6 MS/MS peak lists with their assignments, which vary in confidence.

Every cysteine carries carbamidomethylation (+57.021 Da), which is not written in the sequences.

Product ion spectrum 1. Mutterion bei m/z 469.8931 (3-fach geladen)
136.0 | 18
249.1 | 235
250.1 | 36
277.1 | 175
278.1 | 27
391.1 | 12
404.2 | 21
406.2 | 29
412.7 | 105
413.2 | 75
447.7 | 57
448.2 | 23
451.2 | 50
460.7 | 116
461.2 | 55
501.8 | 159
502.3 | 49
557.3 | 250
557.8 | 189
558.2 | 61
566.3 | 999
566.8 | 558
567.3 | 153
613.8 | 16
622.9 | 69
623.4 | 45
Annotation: 249.1 (a2), 277.1 (b2), 406.2 (b3), 451.2 (y8^2), 501.8 (y9^2), 557.3 (y10-H2O^2), 566.3 (y10^2), 622.9 (y11^2)
Peptide call: YLETGNAHEFAR (probable)
Explained intensity: 55%; Bond coverage: 4 of 11; Source protein: Carboxysome shell protein (BAE27_10680, A0A1E7YL28); Protein positions: 147-158; Organism: Acidithiobacillus caldus; Residues whose order the peaks leave open: G5-R12

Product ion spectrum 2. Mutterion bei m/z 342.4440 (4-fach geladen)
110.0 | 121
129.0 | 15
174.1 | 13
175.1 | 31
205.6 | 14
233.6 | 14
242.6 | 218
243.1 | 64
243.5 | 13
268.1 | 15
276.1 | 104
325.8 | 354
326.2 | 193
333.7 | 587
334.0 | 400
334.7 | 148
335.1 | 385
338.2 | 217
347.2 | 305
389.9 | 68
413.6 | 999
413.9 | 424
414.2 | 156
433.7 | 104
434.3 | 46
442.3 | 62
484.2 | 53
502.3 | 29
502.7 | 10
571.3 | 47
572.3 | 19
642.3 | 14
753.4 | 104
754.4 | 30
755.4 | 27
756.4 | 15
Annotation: 110.0 (imm H), 175.1 (y1), 242.6 (y4^2), 276.1 (y2), 325.8 (y6-H2O^2), 347.2 (y3), 389.9 (y10^3), 413.6 (y11^3), 433.7 (b8-NH3^2 or b8-H2O^2), 442.3 (b8^2), 484.2 (y4), 753.4 (b7-NH3), 754.4 (b7-NH3+i)
Peptide call: KARVEDALHATR (secure)
Explained intensity: 47%; Bond coverage: 6 of 11; Source protein: Chaperonin GroEL (groEL, A0A1E7YW66); Protein positions: 393-404; Organism: Acidithiobacillus caldus; Residues whose order the peaks leave open: R3-L8

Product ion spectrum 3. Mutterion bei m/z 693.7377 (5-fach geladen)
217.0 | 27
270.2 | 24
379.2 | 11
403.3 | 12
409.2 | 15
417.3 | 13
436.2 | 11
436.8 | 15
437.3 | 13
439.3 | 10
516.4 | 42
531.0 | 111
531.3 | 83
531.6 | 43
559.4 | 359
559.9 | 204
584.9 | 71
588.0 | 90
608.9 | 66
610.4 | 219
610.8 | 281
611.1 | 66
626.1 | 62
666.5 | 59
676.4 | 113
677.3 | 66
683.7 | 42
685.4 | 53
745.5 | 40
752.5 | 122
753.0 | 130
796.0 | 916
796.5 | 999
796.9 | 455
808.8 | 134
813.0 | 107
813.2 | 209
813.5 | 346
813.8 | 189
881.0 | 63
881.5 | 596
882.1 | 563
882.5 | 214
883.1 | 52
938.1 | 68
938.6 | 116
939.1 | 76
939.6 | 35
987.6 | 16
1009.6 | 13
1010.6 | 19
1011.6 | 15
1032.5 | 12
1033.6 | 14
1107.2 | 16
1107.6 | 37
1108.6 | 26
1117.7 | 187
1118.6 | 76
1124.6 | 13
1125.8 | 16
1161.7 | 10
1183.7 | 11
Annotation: 217.0 (b2), 588.0 (y15^3 or b16^3), 666.5 (y5), 752.5 (y12^2), 881.0 (y15^2), 938.1 (b17^2), 938.6 (y16^2), 1107.6 (b9), 1108.6 (b9+i)
Peptide call: SEYTVREELKPSGLDGISDDQINDHWGLYK (probable)
Explained intensity: 8%; Bond coverage: 7 of 29; Residues whose order the peaks leave open: S1-E2, Y3-L9, K10-L14, G16-I17, D19-H25, W26-K30

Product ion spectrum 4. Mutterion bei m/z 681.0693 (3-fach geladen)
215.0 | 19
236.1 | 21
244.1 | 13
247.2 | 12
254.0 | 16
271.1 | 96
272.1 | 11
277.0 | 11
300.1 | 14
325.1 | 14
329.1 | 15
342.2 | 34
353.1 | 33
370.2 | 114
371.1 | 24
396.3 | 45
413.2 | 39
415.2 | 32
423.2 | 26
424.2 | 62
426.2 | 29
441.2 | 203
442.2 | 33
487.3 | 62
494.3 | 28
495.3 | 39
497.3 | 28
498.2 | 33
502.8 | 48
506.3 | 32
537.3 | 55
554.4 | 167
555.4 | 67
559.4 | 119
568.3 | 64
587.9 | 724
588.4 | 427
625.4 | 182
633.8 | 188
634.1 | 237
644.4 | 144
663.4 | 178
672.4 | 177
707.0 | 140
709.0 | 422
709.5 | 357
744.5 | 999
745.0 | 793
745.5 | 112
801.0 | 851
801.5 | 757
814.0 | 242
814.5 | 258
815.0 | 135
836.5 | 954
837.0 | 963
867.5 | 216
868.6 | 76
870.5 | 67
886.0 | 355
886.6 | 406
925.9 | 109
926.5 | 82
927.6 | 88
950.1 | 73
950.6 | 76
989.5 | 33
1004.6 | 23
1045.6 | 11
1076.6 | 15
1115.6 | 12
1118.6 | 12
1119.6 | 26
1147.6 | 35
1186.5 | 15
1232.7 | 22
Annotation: 271.1 (b3), 342.2 (a4), 353.1 (b4-NH3), 370.2 (b4), 371.1 (b4+i), 413.2 (a5), 423.2 (b5-H2O), 424.2 (b5-NH3), 441.2 (b5), 442.2 (b5+i), 537.3 (b6-NH3), 554.4 (b6), 555.4 (b6+i), 559.4 (y10^2), 587.9 (y11^2), 625.4 (b7), 634.1 (y18^3), 644.4 (y12^2), 709.0 (y13^2), 744.5 (y14^2), 801.0 (y15^2), 836.5 (y16^2), 867.5 (b9), 868.6 (b9+i), 886.0 (y17^2), 950.1 (y18^2), 1004.6 (y9)
Peptide call: AAQVAIAELGLPVLQAALHR (secure)
Explained intensity: 50%; Bond coverage: 10 of 19; Source protein: Chromosome partitioning protein ParA (BAE27_01525, A0A1E7YVE2); Protein positions: 151-170; Organism: Acidithiobacillus caldus; Residues whose order the peaks leave open: P12-R20

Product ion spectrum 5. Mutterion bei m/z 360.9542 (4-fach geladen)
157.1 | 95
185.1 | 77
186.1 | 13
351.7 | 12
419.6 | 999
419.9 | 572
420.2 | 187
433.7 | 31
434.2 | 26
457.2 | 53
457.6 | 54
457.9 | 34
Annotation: no ion series assigned
Peptide call: none found

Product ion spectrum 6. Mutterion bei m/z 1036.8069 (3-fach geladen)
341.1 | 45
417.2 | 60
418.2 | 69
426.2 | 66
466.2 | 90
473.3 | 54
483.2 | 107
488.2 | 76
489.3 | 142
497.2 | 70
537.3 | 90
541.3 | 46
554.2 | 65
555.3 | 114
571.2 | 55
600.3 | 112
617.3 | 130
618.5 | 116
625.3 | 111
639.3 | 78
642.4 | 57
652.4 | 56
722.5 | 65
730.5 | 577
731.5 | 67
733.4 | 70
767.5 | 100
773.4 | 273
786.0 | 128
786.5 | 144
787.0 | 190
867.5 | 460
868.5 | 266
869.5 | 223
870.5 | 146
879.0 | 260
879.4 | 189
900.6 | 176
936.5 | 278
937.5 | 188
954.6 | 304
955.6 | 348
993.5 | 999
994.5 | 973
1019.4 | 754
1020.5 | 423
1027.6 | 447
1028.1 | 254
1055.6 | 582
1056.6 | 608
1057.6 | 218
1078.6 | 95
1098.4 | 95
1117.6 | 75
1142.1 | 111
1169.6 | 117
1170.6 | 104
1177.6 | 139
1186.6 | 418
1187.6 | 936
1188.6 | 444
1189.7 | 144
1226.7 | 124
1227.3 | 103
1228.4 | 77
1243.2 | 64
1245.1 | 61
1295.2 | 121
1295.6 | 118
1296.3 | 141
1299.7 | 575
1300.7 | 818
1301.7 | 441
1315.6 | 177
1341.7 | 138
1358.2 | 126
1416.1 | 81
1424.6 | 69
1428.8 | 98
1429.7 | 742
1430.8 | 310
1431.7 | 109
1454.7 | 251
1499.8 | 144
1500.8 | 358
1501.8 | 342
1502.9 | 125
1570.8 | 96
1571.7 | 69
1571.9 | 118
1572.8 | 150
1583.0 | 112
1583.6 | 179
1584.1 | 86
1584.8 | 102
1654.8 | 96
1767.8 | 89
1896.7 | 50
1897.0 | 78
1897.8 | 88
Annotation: no ion series assigned
Peptide call: unidentified

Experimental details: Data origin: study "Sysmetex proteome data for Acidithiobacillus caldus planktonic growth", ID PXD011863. The sample comes from Acidithiobacillus caldus. The digestion used trypsin. Spectrometer: LTQ Orbitrap Elite. Fragment masses are of low resolution, good to about 0.5 m/z.